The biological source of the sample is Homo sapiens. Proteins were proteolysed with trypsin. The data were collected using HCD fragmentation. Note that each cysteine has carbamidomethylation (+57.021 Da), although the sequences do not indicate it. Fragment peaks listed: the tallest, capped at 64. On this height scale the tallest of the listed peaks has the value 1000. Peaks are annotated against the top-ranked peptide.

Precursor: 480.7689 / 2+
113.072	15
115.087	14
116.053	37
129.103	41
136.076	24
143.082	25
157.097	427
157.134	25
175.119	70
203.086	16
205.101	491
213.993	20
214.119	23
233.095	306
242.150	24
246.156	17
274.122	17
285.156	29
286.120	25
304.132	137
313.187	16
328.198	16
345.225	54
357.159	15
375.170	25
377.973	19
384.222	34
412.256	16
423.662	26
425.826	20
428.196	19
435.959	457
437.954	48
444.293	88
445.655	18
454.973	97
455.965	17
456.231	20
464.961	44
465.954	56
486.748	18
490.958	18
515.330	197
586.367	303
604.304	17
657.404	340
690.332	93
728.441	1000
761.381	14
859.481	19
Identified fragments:
y1	175.119
y2	246.156
y3	345.225
y4	444.293
y5	515.330
y6	586.367
y7	657.404
y8	728.441
y9	859.481
b2	233.095
b3	304.132
b4	375.170
y3-NH3	328.198
b3-H2O	286.120
b4-H2O	357.159
b5-H2O	428.196
a2	205.101
internal AA-CO	115.087
internal AA	143.082
internal MA	203.086
internal AAA	214.119
internal AAV	242.150
internal MAA	274.122
internal AAAA	285.156
internal AAAV	313.187
Peptide candidates:
1. TMAAAAVVAR, 0.99
Modified residues: none
Theoretical neutral mass: 959.5222 Da
Precursor mass error: +1.1 ppm
Protein match: 5'-nucleotidase domain-containing protein 3 (NT5DC3, Q86UY8)
Location: 2-11
Species: Homo sapiens
Observed mass: 959.523 Da